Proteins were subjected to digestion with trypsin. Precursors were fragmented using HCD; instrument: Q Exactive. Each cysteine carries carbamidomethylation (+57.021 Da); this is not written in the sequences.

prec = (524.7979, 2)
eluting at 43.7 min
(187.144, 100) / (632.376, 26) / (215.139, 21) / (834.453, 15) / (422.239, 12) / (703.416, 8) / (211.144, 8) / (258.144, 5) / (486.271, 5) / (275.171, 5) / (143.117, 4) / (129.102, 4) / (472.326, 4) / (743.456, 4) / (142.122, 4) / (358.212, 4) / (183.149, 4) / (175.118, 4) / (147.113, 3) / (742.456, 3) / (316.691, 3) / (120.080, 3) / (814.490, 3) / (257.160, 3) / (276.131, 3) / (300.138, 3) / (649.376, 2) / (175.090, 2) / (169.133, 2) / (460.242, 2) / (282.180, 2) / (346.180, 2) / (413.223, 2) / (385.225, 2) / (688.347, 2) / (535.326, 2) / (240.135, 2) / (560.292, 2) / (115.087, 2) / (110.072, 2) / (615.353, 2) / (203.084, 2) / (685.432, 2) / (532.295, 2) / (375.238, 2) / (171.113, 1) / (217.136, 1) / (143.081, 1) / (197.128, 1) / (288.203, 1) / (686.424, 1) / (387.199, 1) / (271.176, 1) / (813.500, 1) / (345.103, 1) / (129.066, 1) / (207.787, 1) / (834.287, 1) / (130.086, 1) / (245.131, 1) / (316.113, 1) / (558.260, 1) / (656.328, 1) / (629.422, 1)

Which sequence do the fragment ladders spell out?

Precursor record: m/z 524.7979 | charge 2+ | neutral mass 1047.581 Da.

y ions read from the C-terminal end; the starting point is water plus a proton (19.018):
y1 147.113: +128.095 = K
y2 275.171: +128.058 = Q
y3 422.239: +147.068 = F
y4 535.326: +113.087 = L/I
y5 632.376: +97.050 = P
y6 703.416: +71.040 = A
y7 834.453: +131.037 = M
From: last y ion; to: whole peptide (MH+); difference: 214.14 = perhaps L/I + T (order unknown)

From a start of one proton (1.007), the b ions read from the N-terminal end:
b2 215.139: +214.132 = perhaps L/I + T (order unknown)
b3 346.180: +131.041 = M

Putting the steps together: (214.132 Da)MAPLFQK. This is not a full sequence. Read L as L or I.

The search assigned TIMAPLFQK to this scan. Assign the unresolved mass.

214.132 Da is TI, whose residues add up to 214.132.
Calculated mass 1047.579 Da; observed 1047.581 Da.

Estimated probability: 99%
Matched peaks:
  120.080 immonium F
  129.102 y1-H2O
  130.086 y1-NH3
  147.113 y1
  175.090 int(MA-CO)
  183.149 int(PL-CO)
  187.144 a2
  197.128 b2-H2O
  203.084 int(MA)
  211.144 int(PL)
  215.139 b2
  217.136 int(IM-CO)
  245.131 int(IM)
  257.160 y2-H2O
  258.144 y2-NH3
  275.171 y2
  282.180 int(APL)
  300.138 int(MAP)
  316.691 y5^2
  346.180 b3
  358.212 int(PLF)
  413.223 int(IMAP)
  422.239 y3
  486.271 int(PLFQ)
  535.326 y4
  615.353 y5-NH3
  632.376 y5
  703.416 y6
  834.453 y7